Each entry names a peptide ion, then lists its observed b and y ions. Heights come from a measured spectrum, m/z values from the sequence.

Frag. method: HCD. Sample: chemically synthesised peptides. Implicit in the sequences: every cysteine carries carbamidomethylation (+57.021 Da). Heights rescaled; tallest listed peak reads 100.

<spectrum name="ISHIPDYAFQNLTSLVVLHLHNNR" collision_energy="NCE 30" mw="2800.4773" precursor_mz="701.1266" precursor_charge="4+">
<mz>175.119 201.123 338.182 395.707 403.205 413.708 449.227 451.266 452.249 501.783 540.264 551.317 586.790 607.859 643.812 651.375 653.348 663.346 701.899 758.441 790.407 815.463 826.409 879.492 897.446 903.491 953.026 1002.559 1044.515 1101.628</mz>
<intensity>4 5 34 4 7 2 3 22 5 10 20 13 2 11 4 34 22 5 100 21 31 39 19 17 46 20 11 22 11 8</intensity>
<assignment>"y1" "b2" "b3" "y6^2+" "y3" "b7^2+" "b8^2+" "b4" "y7^2+" "y8^2+" "y4" "y9^2+" "b10^2+" "y10^2+" "b11^2+" "y11^2+" "y5" "b6" "y12^2+" "y13^2+" "y6" "y14^2+" "b7" "y15^2+" "b8" "y7" "y16^2+" "y8" "b9" "y9"</assignment>
</spectrum>

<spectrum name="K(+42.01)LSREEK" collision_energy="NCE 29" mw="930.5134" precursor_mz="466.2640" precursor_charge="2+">
<mz>147.113 276.155 284.197 393.211 648.331 656.373 761.415 785.415</mz>
<intensity>92 32 11 10 100 39 57 55</intensity>
<assignment>"y1" "y2" "b2" "b6^2+" "y5" "b5" "y6" "b6"</assignment>
</spectrum>

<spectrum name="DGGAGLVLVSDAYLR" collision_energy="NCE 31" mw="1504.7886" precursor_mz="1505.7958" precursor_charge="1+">
<mz>175.119 288.203 358.136 451.266 471.220 522.303 570.288 637.330 683.372 724.362 782.441 823.431 869.473 936.515 984.500 1035.583 1055.537 1148.667 1205.689 1218.600 1276.726 1333.747 1390.769</mz>
<intensity>19 2 2 4 8 100 12 5 10 3 6 2 2 2 1 2 2 2 2 1 2 3 100</intensity>
<assignment>"y1" "y2" "b5" "y3" "b6" "y4" "b7" "y5" "b8" "y6" "b9" "y7" "b10" "y8" "b11" "y9" "b12" "y10" "y11" "b13" "y12" "y13" "y14"</assignment>
</spectrum>

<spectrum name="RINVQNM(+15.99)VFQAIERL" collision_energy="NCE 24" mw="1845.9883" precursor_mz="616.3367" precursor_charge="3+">
<mz>132.102 270.192 288.203 306.185 363.206 365.216 384.235 417.246 436.724 438.751 483.304 486.258 488.285 530.330 559.792 561.802 601.367 611.362 618.824 623.822 659.340 682.853 725.405 729.425 858.454 872.441 876.494 971.509 975.562 1118.578 1236.641</mz>
<intensity>2 1 8 2 17 4 4 15 100 16 11 23 2 24 12 2 46 16 3 7 14 1 14 45 3 21 48 23 11 5 2</intensity>
<assignment>"y1" "b2" "y2" "b5^2+" "b6^2+" "y6^2+" "b3" "y3" "b7^2+" "y7^2+" "b4" "b8^2+" "y8^2+" "y4" "b9^2+" "y9^2+" "y5" "b5" "y10^2+" "b10^2+" "b11^2+" "y11^2+" "b6" "y6" "b14^2+" "b7" "y7" "b8" "y8" "b9" "y10"</assignment>
</spectrum>

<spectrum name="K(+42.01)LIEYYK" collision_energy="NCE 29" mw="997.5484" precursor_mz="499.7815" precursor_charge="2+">
<mz>147.113 284.197 310.176 397.281 473.239 526.324 602.282 689.387 715.366 828.450</mz>
<intensity>29 42 32 15 35 8 36 4 100 35</intensity>
<assignment>"y1" "b2" "y2" "b3" "y3" "b4" "y4" "b5" "y5" "y6"</assignment>
</spectrum>

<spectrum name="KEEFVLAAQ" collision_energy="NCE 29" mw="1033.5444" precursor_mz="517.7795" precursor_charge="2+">
<mz>147.076 218.114 258.145 289.151 317.166 373.708 387.187 402.235 409.226 444.745 501.303 534.256 633.324 746.408 817.445 888.483</mz>
<intensity>100 58 5 11 1 22 5 9 41 9 1 7 43 63 99 90</intensity>
<assignment>"y1" "y2" "b2" "y3" "b5^2+" "b6^2+" "b3" "y4" "b7^2+" "b8^2+" "y5" "b4" "b5" "b6" "b7" "b8"</assignment>
</spectrum>

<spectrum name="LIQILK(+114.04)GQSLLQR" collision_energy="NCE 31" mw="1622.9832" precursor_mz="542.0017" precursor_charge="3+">
<mz>175.119 227.175 303.178 308.692 355.234 416.262 468.318 522.301 529.346 578.844 616.378 635.385 699.415 744.436 755.957 801.458 1043.596 1156.680</mz>
<intensity>17 36 19 2 42 37 13 47 22 48 55 26 16 13 5 100 23 17</intensity>
<assignment>"y1" "b2" "y2" "y5^2+" "b3" "y3" "b4" "y8^2+" "y4" "y9^2+" "y5" "y10^2+" "y11^2+" "y6" "y12^2+" "y7" "y8" "y9"</assignment>
</spectrum>

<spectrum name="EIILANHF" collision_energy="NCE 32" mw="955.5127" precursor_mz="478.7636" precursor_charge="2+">
<mz>166.086 243.134 301.158 303.145 356.218 417.188 488.225 601.309 714.393 827.477</mz>
<intensity>10 47 4 70 6 33 83 100 62 3</intensity>
<assignment>"y1" "b2" "y5^2+" "y2" "b3" "y3" "y4" "y5" "y6" "y7"</assignment>
</spectrum>

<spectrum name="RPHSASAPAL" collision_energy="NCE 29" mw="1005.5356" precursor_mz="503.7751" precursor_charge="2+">
<mz>132.102 203.139 254.161 275.148 300.192 318.664 354.183 371.229 391.220 402.709 438.228 549.289 636.321 707.358 753.389 875.448</mz>
<intensity>6 2 10 1 55 4 25 3 2 27 22 3 7 100 3 15</intensity>
<assignment>"y1" "y2" "b2" "b5^2+" "y3" "b6^2+" "b7^2+" "y4" "b3" "b8^2+" "b9^2+" "b5" "b6" "b7" "y8" "b9"</assignment>
</spectrum>

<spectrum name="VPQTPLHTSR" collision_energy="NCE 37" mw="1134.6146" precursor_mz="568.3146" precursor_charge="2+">
<mz>175.119 197.128 262.151 325.187 355.701 363.199 406.225 426.235 500.258 518.780 613.342 710.394 811.442 939.501 1036.553</mz>
<intensity>29 10 4 4 7 9 6 4 17 14 4 100 59 33 9</intensity>
<assignment>"y1" "b2" "y2" "b3" "y6^2+" "y3" "y7^2+" "b4" "y4" "y9^2+" "y5" "y6" "y7" "y8" "y9"</assignment>
</spectrum>